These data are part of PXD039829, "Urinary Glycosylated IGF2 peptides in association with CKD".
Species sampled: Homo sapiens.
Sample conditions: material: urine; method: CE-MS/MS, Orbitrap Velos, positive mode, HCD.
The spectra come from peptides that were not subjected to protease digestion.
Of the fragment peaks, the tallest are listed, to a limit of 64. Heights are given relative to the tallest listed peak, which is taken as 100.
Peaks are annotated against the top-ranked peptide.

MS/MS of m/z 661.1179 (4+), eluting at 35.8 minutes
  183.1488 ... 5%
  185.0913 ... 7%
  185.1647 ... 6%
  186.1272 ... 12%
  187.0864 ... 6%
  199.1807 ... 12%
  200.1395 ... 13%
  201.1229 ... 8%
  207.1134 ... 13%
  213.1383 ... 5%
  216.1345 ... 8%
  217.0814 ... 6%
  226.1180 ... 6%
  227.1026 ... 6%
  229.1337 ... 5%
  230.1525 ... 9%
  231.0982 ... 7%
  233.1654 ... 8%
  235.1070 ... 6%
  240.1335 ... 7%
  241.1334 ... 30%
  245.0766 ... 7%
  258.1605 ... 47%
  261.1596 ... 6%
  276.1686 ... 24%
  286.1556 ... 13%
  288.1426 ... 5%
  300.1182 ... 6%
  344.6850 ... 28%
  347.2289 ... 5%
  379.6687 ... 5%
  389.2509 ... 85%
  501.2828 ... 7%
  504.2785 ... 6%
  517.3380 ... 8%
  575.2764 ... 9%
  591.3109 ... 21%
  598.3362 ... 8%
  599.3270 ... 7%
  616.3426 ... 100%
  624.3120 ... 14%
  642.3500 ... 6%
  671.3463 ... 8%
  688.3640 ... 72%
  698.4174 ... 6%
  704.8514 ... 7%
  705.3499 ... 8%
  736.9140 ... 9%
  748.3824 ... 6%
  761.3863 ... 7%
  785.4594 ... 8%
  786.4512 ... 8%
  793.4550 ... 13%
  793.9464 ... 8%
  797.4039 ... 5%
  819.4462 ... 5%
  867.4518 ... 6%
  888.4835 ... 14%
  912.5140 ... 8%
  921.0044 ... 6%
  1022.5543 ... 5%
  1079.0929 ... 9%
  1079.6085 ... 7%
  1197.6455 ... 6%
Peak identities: y3 +TRL at 389.2509 | y4 +D at 504.2785 | y5 +S at 591.3109 | y6 +P at 688.3640 | y6^2 at 344.6850 | y8 +SL at 888.4835 | y13^2 at 736.9140 | y14^2 +I at 793.4550 | y19^2 at 1079.0929 | b2 +WV at 286.1556 | b5 +AKN at 599.3270 | b16^2 at 921.0044 | y3-H2O^2 at 186.1272 | y6-NH3 at 671.3463 | b7-NH3 at 797.4039 | a2 at 258.1605 | PS internal at 185.0913 | AK internal at 200.1395 | IS internal at 201.1229 | DT internal at 217.0814 | PSD internal at 300.1182
Interpretation: WVAKNTNNKISRLLDSLPSDTRL
Confidence: firm
Mass error: +2.9 ppm | Explained intensity: 47% | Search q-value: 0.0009 | Species: Homo sapiens | Stretches of unproven order: W1-V2, A3-K4, T6-K9, S11-D15, T21-L23